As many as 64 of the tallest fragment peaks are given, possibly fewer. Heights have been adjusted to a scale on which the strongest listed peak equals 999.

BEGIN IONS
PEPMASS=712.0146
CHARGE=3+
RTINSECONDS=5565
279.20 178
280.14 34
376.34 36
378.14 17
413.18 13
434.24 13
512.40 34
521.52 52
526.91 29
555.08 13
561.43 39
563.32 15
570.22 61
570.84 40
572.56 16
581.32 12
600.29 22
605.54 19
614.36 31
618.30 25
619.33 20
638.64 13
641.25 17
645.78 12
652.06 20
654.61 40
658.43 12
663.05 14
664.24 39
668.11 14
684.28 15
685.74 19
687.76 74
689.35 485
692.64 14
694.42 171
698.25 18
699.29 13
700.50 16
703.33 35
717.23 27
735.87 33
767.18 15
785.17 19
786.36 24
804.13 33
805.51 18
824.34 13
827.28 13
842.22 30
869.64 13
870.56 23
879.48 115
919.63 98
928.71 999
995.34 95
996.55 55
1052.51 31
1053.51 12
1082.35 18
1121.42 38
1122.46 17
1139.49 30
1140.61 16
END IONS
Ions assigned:
- y2, 279.20
- b9-H3PO4++, 521.52
- b9-H2O++, 561.43
- b4-H3PO4, 600.29
- y6, 664.24
- b12++, 735.87
- b13++, 786.36
- b6, 842.22
- b16-H2O++, 919.63
- b16++, 928.71
- y9, 995.34
- b8, 1052.51
- b8 13C, 1053.51
- b9-H2O, 1121.42
- b9-H2O 13C, 1122.46
- b9, 1139.49
- b9 13C, 1140.61
Likeliest peptide: [TMT6plex]-TSS[Phospho]ISGPLSPAYTGQVPY (confidence 25%); [TMT6plex]-TS[Phospho]SISGPLSPAYTGQVPY (confidence 25%); [TMT6plex]-TSSIS[Phospho]GPLSPAYTGQVPY (confidence 25%); [TMT6plex]-T[Phospho]SSISGPLSPAYTGQVPY (confidence 10%)
Source protein: Isoform 2 of Spectrin beta chain, non-erythrocytic 1 (SPTBN1, Q01082-3) | Location: 6-23 | Species: Homo sapiens | Neutral mass: 2133.022 Da

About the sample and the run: The sample material stems from Homo sapiens. Recorded for this sample: strain: HEK293T; material: cells; extract: phosphopeptide enrichment (Fe-NTA); fraction: 5. Digestion of the proteins employed trypsin. Acquired on Orbitrap Fusion Lumos with CID. Expect fragment mass errors of up to 0.5 m/z.